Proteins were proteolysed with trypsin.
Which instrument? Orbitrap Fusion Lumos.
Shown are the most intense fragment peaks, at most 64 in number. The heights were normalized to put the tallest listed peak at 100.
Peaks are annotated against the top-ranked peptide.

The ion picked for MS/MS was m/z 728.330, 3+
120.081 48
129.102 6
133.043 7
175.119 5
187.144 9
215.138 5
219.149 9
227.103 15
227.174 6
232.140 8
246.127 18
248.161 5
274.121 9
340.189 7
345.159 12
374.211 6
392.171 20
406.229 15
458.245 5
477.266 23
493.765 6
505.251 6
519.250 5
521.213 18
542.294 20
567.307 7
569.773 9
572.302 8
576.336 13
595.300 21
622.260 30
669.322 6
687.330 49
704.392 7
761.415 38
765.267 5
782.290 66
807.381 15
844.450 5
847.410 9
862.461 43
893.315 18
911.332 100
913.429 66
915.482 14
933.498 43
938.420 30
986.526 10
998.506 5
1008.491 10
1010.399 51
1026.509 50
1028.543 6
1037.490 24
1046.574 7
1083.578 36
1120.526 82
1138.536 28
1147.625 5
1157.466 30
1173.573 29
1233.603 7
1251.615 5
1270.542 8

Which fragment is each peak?
mz,ion
175.119,y1 +R
232.140,y2 +G
392.171,y3 +C(+57.02)
521.213,y4 +E
622.260,y5 +T
782.290,y6 +C(+57.02)
911.332,y7 +E
1010.399,y8 +V
1157.466,y9 +F
1270.542,y10 +L
572.302,b5
687.330,b6 +D
913.429,b8 +PE
1026.509,b9 +L
1173.573,b10 +F
765.267,y6-17
893.315,y7-18
669.322,b6-18
1008.491,b9-18
998.506,a9
187.144,internal-TL-28
215.138,internal-TL
227.103,internal-PE
120.081,Imm-F
133.043,Imm-C(cam)

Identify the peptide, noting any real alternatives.
KNDTLDPELFVEC(+57.02)TEC(+57.02)GR (99%)

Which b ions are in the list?
b5, b6, b8, b9 and b10.

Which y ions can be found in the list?
y1, y2, y3, y4, y5, y6, y7, y8, y9 and y10.

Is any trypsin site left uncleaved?
1: after K1.

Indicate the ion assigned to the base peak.
At m/z 911.332 the ion is y7, which denotes the last 7 residues (ECTECGR), charge 1+.